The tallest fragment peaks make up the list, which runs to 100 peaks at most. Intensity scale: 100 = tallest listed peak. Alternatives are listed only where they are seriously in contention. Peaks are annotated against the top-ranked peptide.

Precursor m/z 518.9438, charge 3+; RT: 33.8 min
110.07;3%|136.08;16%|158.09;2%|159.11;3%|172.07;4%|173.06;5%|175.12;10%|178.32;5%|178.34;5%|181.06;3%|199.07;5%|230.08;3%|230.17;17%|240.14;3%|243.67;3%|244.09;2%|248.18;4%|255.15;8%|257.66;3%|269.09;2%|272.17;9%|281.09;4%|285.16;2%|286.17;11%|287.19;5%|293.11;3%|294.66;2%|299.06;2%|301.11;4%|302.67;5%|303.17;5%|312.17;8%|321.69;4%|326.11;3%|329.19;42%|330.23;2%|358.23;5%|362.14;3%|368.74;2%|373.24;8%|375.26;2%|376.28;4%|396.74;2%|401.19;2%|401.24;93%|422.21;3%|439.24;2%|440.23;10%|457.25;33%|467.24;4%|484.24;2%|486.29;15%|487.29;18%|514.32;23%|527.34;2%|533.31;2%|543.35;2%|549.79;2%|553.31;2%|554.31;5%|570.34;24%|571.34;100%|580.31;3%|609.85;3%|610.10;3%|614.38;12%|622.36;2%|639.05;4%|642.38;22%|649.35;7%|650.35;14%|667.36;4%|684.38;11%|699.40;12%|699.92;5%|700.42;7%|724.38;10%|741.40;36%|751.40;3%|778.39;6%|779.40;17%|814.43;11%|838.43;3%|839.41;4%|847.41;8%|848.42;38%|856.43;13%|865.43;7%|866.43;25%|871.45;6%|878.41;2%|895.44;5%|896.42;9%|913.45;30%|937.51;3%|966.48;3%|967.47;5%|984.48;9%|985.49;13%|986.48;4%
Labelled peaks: y1-NH3 158.09, int(GN) 172.07, int(GN[+0.9840]) 173.06, y1 175.12, int(GN[+0.9840]G) 230.08, intact tag 230.17, int(AGN[+0.9840]) 244.09, y2-NH3 255.15, y2 272.17, int(NLG) 285.16, b1 287.19, int(GAGN[+0.9840]) 301.11, y3-NH3 312.17, y3 329.19, a2 373.24, b2 401.24, y4-H2O 439.24, y4-NH3 440.23, y4 457.25, b3 514.32, a4 543.35, y5-NH3 553.31, b4-NH3 554.31, y5 570.34, b4 571.34, a5 614.38, b5 642.38, y6-NH3 667.36, y6 684.38, b6 699.40, y7-NH3 724.38, y7 741.40, b7 814.43, y8-NH3 839.41, y8 856.43, b8 871.45, y9-NH3 896.42, y9 913.45, y10 984.48, b9 985.49
Possible peptides:
* [+229.1629]-GNLGAGN[+0.9840]GNLQGPR - firm
Modifications: a TMT 6/10/11-plex tag on the N-terminus and deamidation on N7
Bonds covered: 13 of 13
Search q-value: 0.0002
From protein: Matrin-3 (MATR3, P43243)
Neutral mass: 1553.810 Da
Order taken from the database: none

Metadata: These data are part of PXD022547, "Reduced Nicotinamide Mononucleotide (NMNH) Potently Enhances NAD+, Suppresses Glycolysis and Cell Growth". The sample originates from Homo sapiens. Recorded for this sample: material: cultured cells. Protease used: trypsin. Instrument = Orbitrap Fusion Lumos; fragmentation = HCD.